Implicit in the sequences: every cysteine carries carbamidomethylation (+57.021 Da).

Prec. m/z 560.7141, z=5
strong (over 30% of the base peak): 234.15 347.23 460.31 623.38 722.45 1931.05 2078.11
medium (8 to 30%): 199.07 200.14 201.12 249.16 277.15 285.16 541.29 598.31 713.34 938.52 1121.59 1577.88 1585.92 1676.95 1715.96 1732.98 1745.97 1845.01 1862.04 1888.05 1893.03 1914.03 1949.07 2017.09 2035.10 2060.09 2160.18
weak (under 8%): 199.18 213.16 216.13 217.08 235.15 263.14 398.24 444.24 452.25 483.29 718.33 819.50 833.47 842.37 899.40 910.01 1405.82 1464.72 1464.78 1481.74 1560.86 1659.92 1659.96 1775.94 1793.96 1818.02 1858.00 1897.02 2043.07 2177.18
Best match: GQVLAK[Carbamyl]PGSIKPHTKFESEVYILSK [long shot, 25%] or GQVLAKPGSIKPHTK[Carbamyl]FESEVYILSK [long shot, 5%] or GQVLAKPGSIK[Carbamyl]PHTKFESEVYILSK [long shot, 5%] or another sequence or form [likely, 65%]
Positional isomers that this scan does not fully resolve.
Measured neutral mass: 2798.534 Da
Peak assignments for the first candidate:
internal ES-H2O 199.07
internal SI 201.12
internal VL 213.16
y2-H2O 216.13
internal ES 217.08
y2 234.15
internal VY-CO 235.15
internal YI-CO 249.16
internal VY 263.14
internal YI 277.15
b3 285.16
y3 347.23
b4 398.24
b5-NH3 452.25
y4 460.31
internal PGSIK 483.29
y5 623.38
y6 722.45
y7-H2O 833.47
y8 938.52
b15 1585.92
b16-NH3 1715.96
b16 1732.98
b17-NH3 1845.01
b17 1862.04
b18-H2O 1931.05
b18 1949.07
b19-H2O 2060.09
b19 2078.11
y19 2160.18
b20 2177.18

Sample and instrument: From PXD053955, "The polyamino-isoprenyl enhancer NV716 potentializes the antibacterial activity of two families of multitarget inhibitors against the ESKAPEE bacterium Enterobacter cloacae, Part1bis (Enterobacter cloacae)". organism=Enterobacter cloacae. Sample conditions: strain: ATCC 23355; material: cell lysate; extract: streptavidin enrichment of click-labelled proteins. enzyme=trypsin. Instrument used: Q Exactive Plus. These are deconvoluted peaks, so an ion of higher charge, the precursor included, can appear at its 1+ m/z.